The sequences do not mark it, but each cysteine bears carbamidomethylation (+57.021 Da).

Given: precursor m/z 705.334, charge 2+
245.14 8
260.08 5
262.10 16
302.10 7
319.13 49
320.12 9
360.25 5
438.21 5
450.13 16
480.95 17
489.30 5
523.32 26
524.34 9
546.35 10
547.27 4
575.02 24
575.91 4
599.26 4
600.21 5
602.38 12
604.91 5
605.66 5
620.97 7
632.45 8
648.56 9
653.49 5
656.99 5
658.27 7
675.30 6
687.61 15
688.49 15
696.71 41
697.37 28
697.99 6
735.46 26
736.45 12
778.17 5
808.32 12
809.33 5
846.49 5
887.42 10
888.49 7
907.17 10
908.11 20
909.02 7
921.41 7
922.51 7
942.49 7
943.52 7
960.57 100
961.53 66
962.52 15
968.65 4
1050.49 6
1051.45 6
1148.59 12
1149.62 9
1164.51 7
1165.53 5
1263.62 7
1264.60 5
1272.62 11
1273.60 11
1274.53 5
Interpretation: NFGMPQPN[Deamidated]GYRK
Est. probability: 98%
Molecular formula: C62H92N18O18S; Cleavages seen: 8 of 11; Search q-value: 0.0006; Organism: Chlamydomonas reinhardtii; Precursor neutral mass: 1408.653 Da
Labelled peaks: y4+ = 523.32 | y6+ = 735.46 | y8+ = 960.57 | y8++ = 480.95 | y9++ = 546.35 | y10+ = 1148.59 | y10++ = 575.02 | y11++ = 648.56 | b2+ = 262.10 | b3+ = 319.13 | b4+ = 450.13 | b5+ = 547.27 | b6+ = 675.30 | b8+ = 887.42 | b11+ = 1263.62 | y7-NH3+ = 846.49 | y8-H2O+ = 942.49 | b2-NH3+ = 245.14 | b3-NH3+ = 302.10 | b6-NH3+ = 658.27 | parent-H2O++ = 696.71 | y4+ iso1 = 524.34 | y6+ iso1 = 736.45 | b8+ iso1 = 888.49 | y8+ iso1 = 961.53 | y10+ iso1 = 1149.62 | b11+ iso1 = 1264.60

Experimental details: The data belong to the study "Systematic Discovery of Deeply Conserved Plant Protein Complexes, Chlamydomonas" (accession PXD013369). Derived from Chlamydomonas reinhardtii. Co-fractionation mass spectrometry (CF-MS) of Chlamydomonas reinhardtii native protein extracts, used to find conserved plant protein complexes. Whole-organism extract of strain UTEX 90 was separated by size exclusion and by ion exchange chromatography. An attempted nuclear extract of the cell-wall-less strain UTEX 2337 was separated by size exclusion. Each fraction was analysed by LC-MS/MS. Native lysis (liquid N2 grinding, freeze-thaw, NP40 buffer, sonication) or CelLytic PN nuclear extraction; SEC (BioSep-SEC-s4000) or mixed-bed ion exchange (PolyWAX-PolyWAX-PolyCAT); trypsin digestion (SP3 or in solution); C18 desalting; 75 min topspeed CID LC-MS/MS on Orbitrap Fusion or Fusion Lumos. The proteins had been digested by trypsin. Low-resolution MS/MS; allow 0.5 m/z on fragment masses.